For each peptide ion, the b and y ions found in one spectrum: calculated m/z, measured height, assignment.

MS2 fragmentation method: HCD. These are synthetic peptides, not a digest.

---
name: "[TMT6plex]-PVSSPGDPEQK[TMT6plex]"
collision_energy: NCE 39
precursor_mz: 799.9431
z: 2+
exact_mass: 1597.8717
masses: [376.276, 426.291, 504.334, 513.323, 600.355, 730.430, 754.430, 845.457, 869.457, 902.478, 999.531, 1086.563, 1173.595]
heights: [21, 18, 17, 22, 22, 100, 2, 3, 58, 2, 17, 4, 5]
ann: ["y1", "b2", "y2", "b3", "b4", "y4", "b6", "y5", "b7", "y6", "y7", "y8", "y9"]

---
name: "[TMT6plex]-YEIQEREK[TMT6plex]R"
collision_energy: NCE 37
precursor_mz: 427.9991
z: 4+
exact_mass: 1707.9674
masses: [175.119, 266.692, 273.178, 316.193, 331.213, 393.234, 396.573, 409.264, 439.588, 473.785, 522.276, 524.785, 532.377, 537.815, 589.306, 594.357, 635.360, 658.878, 763.419, 892.461]
heights: [37, 41, 16, 3, 8, 54, 34, 5, 7, 3, 100, 6, 4, 6, 6, 9, 18, 15, 5, 6]
ann: ["y1", "y2^2+", "y4^3+", "y5^3+", "y3^2+", "b1", "y7^3+", "y4^2+", "y8^3+", "y5^2+", "b2", "b6^2+", "y2", "y6^2+", "b7^2+", "y7^2+", "b3", "y8^2+", "b4", "b5"]

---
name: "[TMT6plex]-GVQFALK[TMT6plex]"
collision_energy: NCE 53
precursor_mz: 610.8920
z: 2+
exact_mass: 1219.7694
masses: [287.192, 376.276, 386.260, 489.360, 514.319, 560.397, 661.387, 707.465, 732.424]
heights: [100, 29, 51, 8, 44, 5, 12, 2, 3]
ann: ["b1", "y1", "b2", "y2", "b3", "y3", "b4", "y4", "b5"]

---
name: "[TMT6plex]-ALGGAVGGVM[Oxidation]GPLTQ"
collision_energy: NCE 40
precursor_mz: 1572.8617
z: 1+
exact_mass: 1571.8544
masses: [147.076, 248.124, 301.207, 414.291, 458.261, 471.313, 528.334, 599.371, 698.440, 755.461, 812.483, 911.551]
heights: [7, 18, 88, 48, 5, 34, 91, 100, 37, 37, 50, 13]
ann: ["y1", "y2", "b1", "b2", "y4", "b3", "b4", "b5", "b6", "b7", "b8", "b9"]

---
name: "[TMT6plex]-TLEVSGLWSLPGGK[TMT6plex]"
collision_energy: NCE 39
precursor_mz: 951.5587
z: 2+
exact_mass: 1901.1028
masses: [331.218, 376.276, 433.297, 444.302, 490.319, 572.340, 573.345, 587.371, 672.413, 700.456, 759.445, 787.488, 816.466, 929.551, 973.567, 1086.651, 1115.630, 1143.672, 1202.662, 1230.704, 1315.746, 1329.773, 1458.815]
heights: [18, 8, 6, 11, 4, 1, 41, 100, 16, 12, 9, 13, 18, 23, 9, 2, 8, 3, 10, 6, 2, 2, 1]
ann: ["b1", "y1", "y2", "b2", "y3", "y9^2+", "b3", "y4", "b4", "y5", "b5", "y6", "b6", "b7", "y7", "y8", "b8", "y9", "b9", "y10", "b10", "y11", "y12"]

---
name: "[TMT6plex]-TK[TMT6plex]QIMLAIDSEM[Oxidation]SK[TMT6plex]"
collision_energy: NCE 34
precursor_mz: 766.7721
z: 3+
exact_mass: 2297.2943
masses: [331.218, 344.742, 376.276, 408.771, 463.308, 465.313, 530.833, 587.375, 610.343, 622.894, 679.436, 688.476, 736.949, 780.465, 816.534, 826.418, 844.987, 929.618, 941.445, 962.020, 1054.529, 1060.659, 1125.566, 1173.743, 1238.650, 1244.780, 1472.891]
heights: [2, 4, 17, 21, 23, 40, 77, 81, 9, 100, 23, 1, 53, 13, 3, 9, 11, 4, 11, 1, 4, 6, 3, 4, 1, 5, 2]
ann: ["b1", "b2^2+", "y1", "b3^2+", "y2", "b4^2+", "b5^2+", "b6^2+", "y3", "b7^2+", "b8^2+", "b2", "b9^2+", "b10^2+", "b3", "y5", "b11^2+", "b4", "y6", "b13^2+", "y7", "b5", "y8", "b6", "y9", "b7", "b9"]

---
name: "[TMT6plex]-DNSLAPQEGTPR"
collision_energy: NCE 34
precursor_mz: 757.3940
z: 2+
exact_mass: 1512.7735
masses: [175.119, 272.172, 345.197, 430.241, 459.240, 546.272, 559.283, 659.356, 730.393, 784.395, 855.432, 955.505, 1055.548, 1084.547, 1169.591, 1242.616]
heights: [19, 30, 59, 54, 25, 29, 7, 53, 100, 35, 17, 9, 7, 7, 10, 8]
ann: ["y1", "y2", "b1", "y4", "b2", "b3", "y5", "b4", "b5", "y7", "y8", "b7", "y10", "b8", "y11", "b10"]

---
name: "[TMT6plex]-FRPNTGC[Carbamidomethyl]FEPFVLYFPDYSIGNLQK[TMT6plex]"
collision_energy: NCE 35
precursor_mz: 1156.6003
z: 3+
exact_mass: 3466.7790
masses: [376.276, 377.239, 504.334, 531.771, 533.340, 605.305, 617.418, 669.827, 682.375, 718.353, 731.461, 744.435, 755.909, 788.483, 791.887, 841.422, 897.964, 901.567, 979.495, 988.599, 1053.029, 1062.535, 1151.662, 1209.604, 1266.689, 1338.646, 1340.659, 1363.742, 1510.810, 1582.767, 1673.874, 1681.836, 1786.958, 1794.920, 1957.983]
heights: [23, 1, 25, 3, 4, 7, 13, 53, 5, 41, 11, 1, 3, 50, 100, 95, 66, 16, 17, 19, 4, 2, 16, 4, 8, 37, 2, 66, 17, 7, 7, 7, 4, 6, 4]
ann: ["y1", "b1", "y2", "b7^2+", "b2", "b8^2+", "y3", "b9^2+", "y10^2+", "b10^2+", "y4", "b4", "y11^2+", "y5", "b11^2+", "b12^2+", "b13^2+", "y6", "b14^2+", "y7", "b15^2+", "b7", "y8", "b8", "y9", "b9", "b20^2+", "y10", "y11", "b11", "y12", "b12", "y13", "b13", "b14"]

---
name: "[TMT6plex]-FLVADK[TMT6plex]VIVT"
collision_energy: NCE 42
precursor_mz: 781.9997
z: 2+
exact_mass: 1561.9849
masses: [377.239, 490.323, 566.860, 589.391, 616.394, 660.428, 672.936, 722.471, 775.455, 788.544, 903.571, 974.608, 1073.677, 1132.713, 1186.761, 1231.781]
heights: [96, 92, 86, 65, 84, 25, 44, 12, 100, 24, 20, 27, 18, 3, 13, 2]
ann: ["b1", "b2", "b6^2+", "b3", "b7^2+", "b4", "b8^2+", "b9^2+", "b5", "y5", "y6", "y7", "y8", "b6", "y9", "b7"]

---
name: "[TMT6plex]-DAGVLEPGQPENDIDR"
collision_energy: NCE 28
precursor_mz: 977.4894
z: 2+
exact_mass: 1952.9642
masses: [175.119, 290.146, 345.197, 403.230, 416.234, 473.256, 518.257, 572.324, 632.300, 685.408, 814.451, 858.395, 911.504, 1043.475, 1096.584, 1140.528, 1269.571, 1322.679, 1382.655, 1481.723, 1538.745, 1551.749, 1609.782]
heights: [43, 2, 26, 27, 13, 14, 3, 37, 12, 33, 100, 26, 2, 4, 24, 75, 12, 4, 14, 2, 5, 5, 7]
ann: ["y1", "y2", "b1", "y3", "b2", "b3", "y4", "b4", "y5", "b5", "b6", "y7", "b7", "y9", "b9", "y10", "y11", "b11", "y12", "y13", "y14", "b13", "y15"]

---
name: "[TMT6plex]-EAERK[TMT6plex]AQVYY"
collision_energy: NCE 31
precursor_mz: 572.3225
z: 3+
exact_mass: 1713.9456
masses: [182.081, 345.145, 359.213, 430.250, 559.292, 578.837, 636.377, 678.877, 685.911, 767.443, 1000.567]
heights: [59, 81, 22, 19, 63, 67, 85, 100, 85, 67, 22]
ann: ["y1", "y2", "b1", "b2", "b3", "y7^2+", "b7^2+", "y9^2+", "b8^2+", "b9^2+", "y6"]

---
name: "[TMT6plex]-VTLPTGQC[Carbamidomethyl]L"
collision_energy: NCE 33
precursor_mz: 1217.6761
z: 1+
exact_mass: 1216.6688
masses: [292.133, 329.239, 420.191, 430.286, 477.213, 543.370, 578.260, 640.423, 675.313, 741.471, 788.397, 798.492, 889.445, 926.551, 1086.582]
heights: [11, 33, 1, 82, 2, 100, 2, 5, 61, 14, 9, 10, 2, 14, 6]
ann: ["y2", "b1", "y3", "b2", "y4", "b3", "y5", "b4", "y6", "b5", "y7", "b6", "y8", "b7", "b8"]